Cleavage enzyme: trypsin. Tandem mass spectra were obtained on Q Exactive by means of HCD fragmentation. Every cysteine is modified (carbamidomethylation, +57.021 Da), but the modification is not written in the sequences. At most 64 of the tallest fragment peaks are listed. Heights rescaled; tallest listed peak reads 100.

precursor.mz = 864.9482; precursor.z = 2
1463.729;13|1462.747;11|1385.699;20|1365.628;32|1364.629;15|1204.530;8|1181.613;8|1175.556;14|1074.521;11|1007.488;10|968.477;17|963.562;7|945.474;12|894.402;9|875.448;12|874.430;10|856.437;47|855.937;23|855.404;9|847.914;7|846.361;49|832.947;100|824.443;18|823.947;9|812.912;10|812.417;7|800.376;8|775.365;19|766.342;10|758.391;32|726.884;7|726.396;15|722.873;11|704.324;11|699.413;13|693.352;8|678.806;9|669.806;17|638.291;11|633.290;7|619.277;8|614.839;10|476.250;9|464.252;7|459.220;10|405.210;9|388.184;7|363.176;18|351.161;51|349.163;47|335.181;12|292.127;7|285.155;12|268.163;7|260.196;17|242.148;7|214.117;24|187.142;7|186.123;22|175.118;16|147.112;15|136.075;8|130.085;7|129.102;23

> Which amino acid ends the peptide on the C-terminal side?
Lysine, K.

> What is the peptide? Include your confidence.
  NVATDHQQLTM[Oxidation]TILK - 99%

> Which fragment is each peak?
  129.102 y1-H2O
  130.085 y1-NH3
  147.112 y1
  186.123 a2
  214.117 b2
  260.196 y2
  285.155 b3
  614.839 y10²⁺
  619.277 b11-H2O²⁺
  638.291 b6
  669.806 b12-H2O²⁺
  678.806 b12²⁺
  722.873 y12²⁺
  726.396 y13-CH4SO²⁺
  758.391 y13²⁺
  766.342 b7
  832.947 p-CH4SO²⁺
  855.937 p-H2O²⁺
  856.437 p-NH3²⁺
  894.402 b8
  1007.488 b9

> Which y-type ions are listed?
y1, y2, y10, y12 and y13.

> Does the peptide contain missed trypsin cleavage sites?
None present.

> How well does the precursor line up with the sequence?
That is an error of -3.3 ppm, since the calculated m/z is 864.9511.

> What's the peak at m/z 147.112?
m/z 147.112 is due to y1, that is, the last residue (K), charge 1+.